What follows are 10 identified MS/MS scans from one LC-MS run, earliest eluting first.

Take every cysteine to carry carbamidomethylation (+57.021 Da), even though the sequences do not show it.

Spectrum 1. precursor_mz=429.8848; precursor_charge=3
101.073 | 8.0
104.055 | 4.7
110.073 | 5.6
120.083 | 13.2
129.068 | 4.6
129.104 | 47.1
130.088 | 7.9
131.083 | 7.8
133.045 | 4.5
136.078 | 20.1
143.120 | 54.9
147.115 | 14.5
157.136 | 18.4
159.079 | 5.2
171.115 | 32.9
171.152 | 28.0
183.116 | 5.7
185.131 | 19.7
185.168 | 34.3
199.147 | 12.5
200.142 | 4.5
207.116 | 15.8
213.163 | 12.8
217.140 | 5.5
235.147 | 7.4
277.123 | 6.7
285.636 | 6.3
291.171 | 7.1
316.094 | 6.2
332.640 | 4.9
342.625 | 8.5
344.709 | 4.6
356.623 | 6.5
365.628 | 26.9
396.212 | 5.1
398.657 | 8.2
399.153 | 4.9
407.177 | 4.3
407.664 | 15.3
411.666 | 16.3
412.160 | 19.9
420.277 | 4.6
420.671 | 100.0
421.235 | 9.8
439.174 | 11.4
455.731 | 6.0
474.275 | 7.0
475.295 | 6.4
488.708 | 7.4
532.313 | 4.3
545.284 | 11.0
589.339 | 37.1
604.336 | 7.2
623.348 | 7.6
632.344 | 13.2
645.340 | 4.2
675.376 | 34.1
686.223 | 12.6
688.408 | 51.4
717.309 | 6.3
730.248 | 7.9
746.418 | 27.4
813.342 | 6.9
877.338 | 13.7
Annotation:
147.115	y1
717.309	y7
877.338	y8
439.174	y8++
488.708	y9++
213.163	b2
129.104	y1-H2O
130.088	y1-NH3
813.342	y8-CH4SO
407.177	y8-CH4SO++
185.168	a2
104.055	imm M
110.073	imm H
133.045	imm C(cam)
Candidate sequences:
#1 LVVVCDGM[Oxidation]GGHK [0.90]
Modifications: oxidation on M8 | Molecular formula: C53H90N16O17S2 | Explained intensity: 19% | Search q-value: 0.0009 | Source protein: protein-serine/threonine phosphatase (RAK27_17170, A0AAW9JXT2) | Location: 31-42 | Order taken from the database: L1-V2, D6-H11
Another precursor seems to contribute: IAAEAISGK (2+, m/z 430.25): b2 185.131, y3 291.171, y5 475.295, y6 604.336, y7 675.376, y8 746.418

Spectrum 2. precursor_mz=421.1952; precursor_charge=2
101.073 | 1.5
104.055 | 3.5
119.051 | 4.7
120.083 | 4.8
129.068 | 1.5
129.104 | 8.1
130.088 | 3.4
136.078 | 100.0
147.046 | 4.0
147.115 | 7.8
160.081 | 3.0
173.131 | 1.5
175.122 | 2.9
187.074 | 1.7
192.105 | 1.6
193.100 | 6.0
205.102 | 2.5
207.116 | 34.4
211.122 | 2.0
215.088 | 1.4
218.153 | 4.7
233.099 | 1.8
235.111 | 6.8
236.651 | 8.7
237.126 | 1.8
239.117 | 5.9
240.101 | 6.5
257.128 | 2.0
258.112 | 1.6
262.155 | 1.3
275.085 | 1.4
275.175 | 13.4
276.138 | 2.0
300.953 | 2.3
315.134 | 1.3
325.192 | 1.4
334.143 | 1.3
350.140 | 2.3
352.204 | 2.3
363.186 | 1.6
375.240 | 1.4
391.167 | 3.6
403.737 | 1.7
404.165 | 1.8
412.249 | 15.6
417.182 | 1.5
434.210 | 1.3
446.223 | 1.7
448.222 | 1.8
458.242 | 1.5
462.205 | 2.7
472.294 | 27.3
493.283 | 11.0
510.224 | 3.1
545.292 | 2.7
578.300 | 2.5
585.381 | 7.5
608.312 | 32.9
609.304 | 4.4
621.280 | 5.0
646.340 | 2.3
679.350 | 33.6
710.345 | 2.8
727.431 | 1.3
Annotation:
175.122	y1
363.186	y3
510.224	y4
710.345	y6
233.099	b2
446.223	y4-CH4SO
545.292	y5-CH4SO
646.340	y6-CH4SO
215.088	b2-H2O
205.102	a2
104.055	imm M
Candidate sequences:
#1 MTVM[Oxidation]MGR [0.85]
Modifications: oxidation on M4 | Molecular formula: C32H60N10O10S3 | Explained intensity: 6% | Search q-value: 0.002 | Order taken from the database: M5-G6
Another precursor seems to contribute: YADAFGAK (2+, m/z 421.71): y1 147.115, y2 218.153, b2 235.111, y3 275.175, b3 350.140, y5 493.283, y6 608.312, y7 679.350

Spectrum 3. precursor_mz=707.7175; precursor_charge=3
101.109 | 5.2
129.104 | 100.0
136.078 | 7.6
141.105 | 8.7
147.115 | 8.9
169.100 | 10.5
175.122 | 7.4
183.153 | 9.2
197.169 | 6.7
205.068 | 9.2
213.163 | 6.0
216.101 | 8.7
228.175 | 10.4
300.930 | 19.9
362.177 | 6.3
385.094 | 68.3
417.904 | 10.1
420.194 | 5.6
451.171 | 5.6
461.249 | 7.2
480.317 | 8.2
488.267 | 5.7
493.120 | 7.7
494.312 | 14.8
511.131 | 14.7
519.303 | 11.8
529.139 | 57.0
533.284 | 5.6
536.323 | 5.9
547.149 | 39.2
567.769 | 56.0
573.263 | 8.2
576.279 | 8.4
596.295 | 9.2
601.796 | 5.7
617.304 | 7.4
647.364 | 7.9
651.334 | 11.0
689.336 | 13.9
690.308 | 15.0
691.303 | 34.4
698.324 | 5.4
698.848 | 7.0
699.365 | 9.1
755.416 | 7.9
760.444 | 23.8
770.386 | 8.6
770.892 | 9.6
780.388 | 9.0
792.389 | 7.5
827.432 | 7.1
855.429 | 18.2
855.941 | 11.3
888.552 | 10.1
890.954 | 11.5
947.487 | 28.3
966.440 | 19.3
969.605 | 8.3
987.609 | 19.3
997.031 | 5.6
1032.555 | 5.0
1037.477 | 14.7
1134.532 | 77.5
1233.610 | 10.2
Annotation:
175.122	y1
488.267	y4
651.334	y5
966.440	y8
1037.477	y9
1134.532	y10
567.769	y10++
1233.610	y11
617.304	y11++
855.429	y16++
890.954	y17++
947.487	y18++
997.031	y19++
228.175	b2
760.444	b8
888.552	b9
987.609	b10
494.312	b10++
969.605	b10-H2O
101.109	a1
136.078	imm Y
Candidate sequences:
#1 KVLAGAGYKVPAGEEYQNAR [0.90]
Modifications: none | Molecular formula: C94H149N27O29 | Explained intensity: 37% | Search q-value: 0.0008 | Source protein: Glutathione biosynthesis bifunctional protein GshAB (gshAB, A0AAW9KDN7) | Location: 495-514 | Order taken from the database: G5-Y8, G13-E15, Q17-A19

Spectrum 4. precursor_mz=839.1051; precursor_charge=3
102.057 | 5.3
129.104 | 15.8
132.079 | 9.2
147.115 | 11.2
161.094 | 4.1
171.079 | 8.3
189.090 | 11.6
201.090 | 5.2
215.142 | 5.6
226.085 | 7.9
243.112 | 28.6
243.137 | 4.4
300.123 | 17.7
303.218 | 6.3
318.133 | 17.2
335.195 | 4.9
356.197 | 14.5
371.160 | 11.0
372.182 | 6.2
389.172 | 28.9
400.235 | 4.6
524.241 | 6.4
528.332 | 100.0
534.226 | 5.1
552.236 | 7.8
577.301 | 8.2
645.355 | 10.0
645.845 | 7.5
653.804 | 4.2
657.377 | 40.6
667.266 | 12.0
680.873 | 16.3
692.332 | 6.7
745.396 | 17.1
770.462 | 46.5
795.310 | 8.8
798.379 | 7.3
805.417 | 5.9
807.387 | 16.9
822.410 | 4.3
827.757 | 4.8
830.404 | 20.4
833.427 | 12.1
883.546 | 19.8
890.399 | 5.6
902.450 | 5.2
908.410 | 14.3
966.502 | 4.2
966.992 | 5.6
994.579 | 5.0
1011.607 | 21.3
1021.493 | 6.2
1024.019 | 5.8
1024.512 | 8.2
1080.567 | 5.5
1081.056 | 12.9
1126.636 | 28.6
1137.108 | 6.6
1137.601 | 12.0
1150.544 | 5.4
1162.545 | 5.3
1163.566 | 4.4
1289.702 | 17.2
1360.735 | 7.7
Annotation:
147.115	y1
335.195	y3
577.301	y5
692.332	y6
805.417	y7
1162.545	y10
902.450	y16++
966.502	y17++
1024.019	y18++
1080.567	y19++
1137.108	y20++
243.112	b2
356.197	b3
129.104	y1-H2O
226.085	b2-NH3
833.427	parent-NH3+++
102.057	imm E
1024.512	y18++ isotope
1137.601	y20++ isotope
Candidate sequences:
#1 NQLLDKAELAEKDNQLDNQSTK [0.90]
Modifications: none | Molecular formula: C104H175N31O41 | Explained intensity: 22% | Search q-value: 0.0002 | Source protein: Uncharacterized protein (RAK27_03275, A0AAW9JSW1) | Location: 101-122 | Order taken from the database: N1-Q2, A7-K12, D13-Q15, N18-Q19, S20-T21

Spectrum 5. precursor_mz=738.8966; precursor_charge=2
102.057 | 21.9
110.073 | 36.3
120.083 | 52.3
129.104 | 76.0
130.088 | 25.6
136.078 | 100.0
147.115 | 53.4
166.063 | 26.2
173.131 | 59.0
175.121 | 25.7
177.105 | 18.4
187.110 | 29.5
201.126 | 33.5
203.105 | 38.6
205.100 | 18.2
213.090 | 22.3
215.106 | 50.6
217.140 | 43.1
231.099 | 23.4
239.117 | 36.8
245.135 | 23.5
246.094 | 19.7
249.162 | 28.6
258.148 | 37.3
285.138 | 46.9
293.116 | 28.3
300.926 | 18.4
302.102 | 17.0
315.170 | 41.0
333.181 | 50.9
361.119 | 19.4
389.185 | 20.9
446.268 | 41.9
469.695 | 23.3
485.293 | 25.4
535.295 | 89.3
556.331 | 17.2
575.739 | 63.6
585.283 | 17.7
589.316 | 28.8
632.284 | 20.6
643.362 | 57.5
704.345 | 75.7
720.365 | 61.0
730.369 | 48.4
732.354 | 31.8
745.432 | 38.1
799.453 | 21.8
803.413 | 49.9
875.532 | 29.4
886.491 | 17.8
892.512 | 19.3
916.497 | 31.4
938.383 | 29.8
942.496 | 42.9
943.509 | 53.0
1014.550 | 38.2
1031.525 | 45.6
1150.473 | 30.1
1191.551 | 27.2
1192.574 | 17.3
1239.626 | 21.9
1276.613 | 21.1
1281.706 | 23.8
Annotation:
147.115	y1
535.295	y4
745.432	y6
892.512	y7
585.283	b5
732.354	b6
942.496	b8
129.104	y1-H2O
130.088	y1-NH3
258.148	y2-NH3
249.162	a2
389.185	int PYQ
110.073	imm H
120.083	imm F
136.078	imm Y
Candidate sequences:
#1 YIGNHFPIPYQK [0.90]
Modifications: none | Molecular formula: C72H101N17O17 | Explained intensity: 29% | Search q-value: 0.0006 | Source protein: non-specific serine/threonine protein kinase (pknB, A0AAW9JYJ3) | Location: 99-110 | Order taken from the database: Y1-H5, P7-I8, P9-Q11
Another precursor seems to contribute: FGGGNILM[Oxidation]KPAVAGSGVSAGGPVR (3+, m/z 739.07): y1 175.121, b2 205.100, y5 485.293, y6 556.331, y7 643.362, y9 799.453, y10 886.491, y11 943.509, y12 1014.550, y15 1281.706

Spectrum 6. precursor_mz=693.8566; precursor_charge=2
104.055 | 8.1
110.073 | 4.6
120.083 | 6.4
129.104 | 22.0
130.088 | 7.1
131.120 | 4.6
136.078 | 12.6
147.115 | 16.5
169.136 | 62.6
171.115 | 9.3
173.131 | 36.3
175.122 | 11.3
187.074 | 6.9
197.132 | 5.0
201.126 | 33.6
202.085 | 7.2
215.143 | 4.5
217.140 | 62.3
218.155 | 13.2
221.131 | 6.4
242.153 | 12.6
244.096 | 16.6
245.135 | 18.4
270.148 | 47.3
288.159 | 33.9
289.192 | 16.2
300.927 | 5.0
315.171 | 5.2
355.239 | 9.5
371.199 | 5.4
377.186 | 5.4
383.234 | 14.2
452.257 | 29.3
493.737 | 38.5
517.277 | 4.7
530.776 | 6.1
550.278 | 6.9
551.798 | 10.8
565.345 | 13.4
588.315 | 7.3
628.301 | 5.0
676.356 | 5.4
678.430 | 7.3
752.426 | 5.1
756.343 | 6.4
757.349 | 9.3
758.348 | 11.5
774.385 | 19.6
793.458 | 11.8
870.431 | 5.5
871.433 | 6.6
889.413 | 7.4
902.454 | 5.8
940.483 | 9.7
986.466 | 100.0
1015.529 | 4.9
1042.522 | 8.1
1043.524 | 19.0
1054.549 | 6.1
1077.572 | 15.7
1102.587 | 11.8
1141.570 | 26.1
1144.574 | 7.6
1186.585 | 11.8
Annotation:
175.122	y1
517.277	y5
588.315	y6
774.385	y8
889.413	y9
986.466	y10
493.737	y10++
550.278	y11++
1186.585	y12
201.126	b2
288.159	b3
870.431	b9
270.148	b3-H2O
383.234	b4-H2O
173.131	a2
242.153	int AGI
371.199	int EAGI
Candidate sequences:
#1 SLSLPDGEAGIGDR [0.99]
Modifications: none | Molecular formula: C57H95N17O23 | Explained intensity: 41% | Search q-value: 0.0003 | Source protein: P-type Ca(2+) transporter (RAK27_10050, A0AAW9K9P9) | Location: 182-195 | Order taken from the database: S1-L2, G7-E8, G10-D13

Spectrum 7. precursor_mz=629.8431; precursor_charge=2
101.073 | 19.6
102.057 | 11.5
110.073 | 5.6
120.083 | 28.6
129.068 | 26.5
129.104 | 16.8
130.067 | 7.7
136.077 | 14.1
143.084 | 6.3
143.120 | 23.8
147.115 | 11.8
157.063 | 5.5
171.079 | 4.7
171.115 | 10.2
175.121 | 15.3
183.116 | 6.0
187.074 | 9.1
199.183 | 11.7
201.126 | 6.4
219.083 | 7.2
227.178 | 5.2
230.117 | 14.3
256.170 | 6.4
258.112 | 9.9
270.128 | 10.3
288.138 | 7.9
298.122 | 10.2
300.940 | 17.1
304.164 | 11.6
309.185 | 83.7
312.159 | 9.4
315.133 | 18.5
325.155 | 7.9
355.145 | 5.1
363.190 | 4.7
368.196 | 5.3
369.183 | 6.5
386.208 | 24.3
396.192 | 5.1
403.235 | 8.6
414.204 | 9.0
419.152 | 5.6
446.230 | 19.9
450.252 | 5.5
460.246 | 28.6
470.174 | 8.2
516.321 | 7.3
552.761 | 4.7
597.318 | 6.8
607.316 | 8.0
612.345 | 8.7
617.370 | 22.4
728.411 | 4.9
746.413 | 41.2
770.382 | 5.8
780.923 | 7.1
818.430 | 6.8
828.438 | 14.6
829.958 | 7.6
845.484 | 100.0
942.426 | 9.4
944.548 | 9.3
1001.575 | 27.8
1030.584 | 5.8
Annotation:
175.121	y1
304.164	y2
403.235	y3
516.321	y4
617.370	y5
746.413	y6
845.484	y7
944.548	y8
1001.575	y9
129.068	b2
258.112	b3
315.133	b4
414.204	b5
386.208	y3-NH3
396.192	b5-H2O
101.073	a2
230.117	a3
187.074	int EG
256.170	int GVV
102.057	imm E
Candidate sequences:
#1 GAEGVVETIVER [0.99]
Modifications: none | Molecular formula: C53H91N15O20 | Explained intensity: 44% | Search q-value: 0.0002 | Source protein: Ribonuclease R (rnr, A0AAW9JXW4) | Location: 127-138 | Order taken from the database: G1-A2

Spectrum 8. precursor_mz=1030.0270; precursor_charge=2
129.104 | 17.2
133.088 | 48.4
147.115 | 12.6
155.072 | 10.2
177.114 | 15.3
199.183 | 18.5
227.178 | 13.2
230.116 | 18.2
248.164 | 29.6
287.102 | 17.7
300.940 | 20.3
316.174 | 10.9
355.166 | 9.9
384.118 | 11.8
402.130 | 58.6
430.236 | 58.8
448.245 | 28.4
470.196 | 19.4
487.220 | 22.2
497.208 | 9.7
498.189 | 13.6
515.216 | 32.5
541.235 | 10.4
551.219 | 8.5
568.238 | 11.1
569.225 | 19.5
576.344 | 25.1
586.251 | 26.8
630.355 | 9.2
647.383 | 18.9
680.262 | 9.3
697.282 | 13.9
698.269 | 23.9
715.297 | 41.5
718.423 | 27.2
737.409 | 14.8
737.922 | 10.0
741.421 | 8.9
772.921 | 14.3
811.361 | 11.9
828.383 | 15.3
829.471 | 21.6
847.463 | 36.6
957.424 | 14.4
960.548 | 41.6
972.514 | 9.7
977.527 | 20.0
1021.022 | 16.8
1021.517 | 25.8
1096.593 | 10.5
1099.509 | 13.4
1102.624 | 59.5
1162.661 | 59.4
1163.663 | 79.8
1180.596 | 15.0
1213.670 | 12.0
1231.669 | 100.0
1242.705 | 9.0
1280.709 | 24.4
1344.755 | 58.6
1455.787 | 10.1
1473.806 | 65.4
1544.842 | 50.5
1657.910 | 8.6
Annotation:
147.115	y1
248.164	y2
448.245	y4
576.344	y5
647.383	y6
718.423	y7
847.463	y8
960.548	y9
1102.624	y11
1231.669	y12
1344.755	y13
1473.806	y14
737.409	y14++
1544.842	y15
772.921	y15++
1657.910	y16
829.471	y16++
972.514	y19++
287.102	b3
402.130	b4
515.216	b5
586.251	b6
715.297	b7
828.383	b8
957.424	b9
1099.509	b11
129.104	y1-H2O
430.236	y4-H2O
630.355	y6-NH3
1213.670	y12-H2O
1455.787	y14-H2O
384.118	b4-H2O
497.208	b5-H2O
498.189	b5-NH3
568.238	b6-H2O
569.225	b6-NH3
697.282	b7-H2O
698.269	b7-NH3
811.361	b8-NH3
487.220	a5
1021.022	parent-H2O++
1021.517	parent-NH3++
Candidate sequences:
#1 DGNDLAEIEAAIEAAKAETK [0.99]
Modifications: none | Molecular formula: C86H143N23O35 | Explained intensity: 72% | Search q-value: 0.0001 | Source protein: Transketolase (tkt, A0AAW9JZU0) | Location: 219-238 | Order taken from the database: G2-N3, A17-E18

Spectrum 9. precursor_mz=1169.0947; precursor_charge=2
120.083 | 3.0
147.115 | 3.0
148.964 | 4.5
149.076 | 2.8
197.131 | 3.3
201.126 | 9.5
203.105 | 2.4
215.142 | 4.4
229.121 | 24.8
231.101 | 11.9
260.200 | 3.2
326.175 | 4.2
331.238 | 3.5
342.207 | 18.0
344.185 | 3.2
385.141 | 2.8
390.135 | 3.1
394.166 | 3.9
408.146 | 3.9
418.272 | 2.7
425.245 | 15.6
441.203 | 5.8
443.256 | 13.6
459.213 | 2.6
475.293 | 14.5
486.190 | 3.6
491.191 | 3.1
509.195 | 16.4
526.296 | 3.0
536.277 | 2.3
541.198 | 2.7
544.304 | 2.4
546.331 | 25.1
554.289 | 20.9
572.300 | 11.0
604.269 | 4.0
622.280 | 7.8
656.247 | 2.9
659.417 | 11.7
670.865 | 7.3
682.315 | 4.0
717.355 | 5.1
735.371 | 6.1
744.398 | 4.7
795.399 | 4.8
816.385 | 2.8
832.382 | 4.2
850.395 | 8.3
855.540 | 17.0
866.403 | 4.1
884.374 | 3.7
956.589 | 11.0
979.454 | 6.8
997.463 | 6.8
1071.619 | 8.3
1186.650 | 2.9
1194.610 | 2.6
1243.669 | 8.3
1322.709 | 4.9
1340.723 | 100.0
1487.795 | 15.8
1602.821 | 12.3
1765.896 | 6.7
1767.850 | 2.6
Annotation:
147.115	y1
260.200	y2
331.238	y3
418.272	y4
475.293	y5
546.331	y6
659.417	y7
855.540	y9
956.589	y10
1071.619	y11
1186.650	y12
1243.669	y13
1340.723	y14
670.865	y14++
1487.795	y15
744.398	y15++
1602.821	y16
1765.896	y17
229.121	b2
342.207	b3
443.256	b4
572.300	b5
735.371	b6
850.395	b7
997.463	b8
1322.709	y14-H2O
425.245	b4-H2O
554.289	b5-H2O
717.355	b6-H2O
832.382	b7-H2O
979.454	b8-H2O
201.126	a2
544.304	a5
197.131	int PV
203.105	int TE-CO
215.142	int LT
231.101	int TE
326.175	int LTE-H2O
344.185	int LTE
385.141	int PGDD
390.135	int EYD-H2O
394.166	int TEY
408.146	int EYD
486.190	int PGDDT
509.195	int TEYD
120.083	imm F
Candidate sequences:
#1 DLLTEYDFPGDDTPVIAGSALK [0.99]
Modifications: none | Molecular formula: C105H161N23O37 | Explained intensity: 88% | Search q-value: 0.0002 | Order taken from the database: D1-L2, P14-V15

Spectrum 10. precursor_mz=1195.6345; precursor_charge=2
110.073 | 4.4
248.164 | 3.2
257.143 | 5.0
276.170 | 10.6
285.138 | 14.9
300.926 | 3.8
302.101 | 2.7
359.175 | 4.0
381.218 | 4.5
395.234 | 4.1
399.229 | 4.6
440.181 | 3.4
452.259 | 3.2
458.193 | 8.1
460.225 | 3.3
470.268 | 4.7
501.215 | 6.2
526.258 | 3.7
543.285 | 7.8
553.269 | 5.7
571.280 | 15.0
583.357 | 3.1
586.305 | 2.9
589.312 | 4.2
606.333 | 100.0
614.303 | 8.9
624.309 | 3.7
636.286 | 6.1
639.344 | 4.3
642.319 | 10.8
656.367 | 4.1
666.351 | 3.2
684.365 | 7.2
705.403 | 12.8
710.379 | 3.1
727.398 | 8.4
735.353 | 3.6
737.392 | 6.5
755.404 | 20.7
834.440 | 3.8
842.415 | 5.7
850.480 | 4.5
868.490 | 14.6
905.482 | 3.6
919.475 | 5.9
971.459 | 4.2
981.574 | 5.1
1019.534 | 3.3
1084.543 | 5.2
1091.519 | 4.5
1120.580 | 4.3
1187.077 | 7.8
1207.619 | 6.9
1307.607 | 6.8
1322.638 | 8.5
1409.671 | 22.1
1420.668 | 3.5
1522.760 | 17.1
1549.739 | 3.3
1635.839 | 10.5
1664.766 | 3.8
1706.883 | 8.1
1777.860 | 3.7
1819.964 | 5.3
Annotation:
248.164	y2
395.234	y3
606.333	y5
705.403	y6
834.440	y7
905.482	y8
1019.534	y9
1120.580	y10
1207.619	y11
1322.638	y12
1409.671	y13
1522.760	y14
1635.839	y15
1706.883	y16
1819.964	y17
571.280	b6
684.365	b7
755.404	b8
868.490	b9
981.574	b10
589.312	y5-NH3
553.269	b6-H2O
666.351	b7-H2O
737.392	b8-H2O
850.480	b9-H2O
543.285	a6
656.367	a7
302.101	int GDE
359.175	int PNF
399.229	int EGVL
460.225	int PNFT
Candidate sequences:
#1 IGDEGVLALLSDSTNAEVPNFTK [0.90]
Modifications: none | Molecular formula: C104H168N26O38 | Explained intensity: 64% | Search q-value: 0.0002 | Source protein: Ribonuclease J (rnj, A0AAW9K8Y8) | Location: 185-207 | Order taken from the database: I1-V6, P19-N20, T22-K23

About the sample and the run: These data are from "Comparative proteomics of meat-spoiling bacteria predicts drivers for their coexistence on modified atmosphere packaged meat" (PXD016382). Conditions of this sample: material: bacterial cells; medium: meat simulation medium; time: exponential growth phase. Protease used: trypsin. Precursors were fragmented using HCD; instrument: Q Exactive HF-X.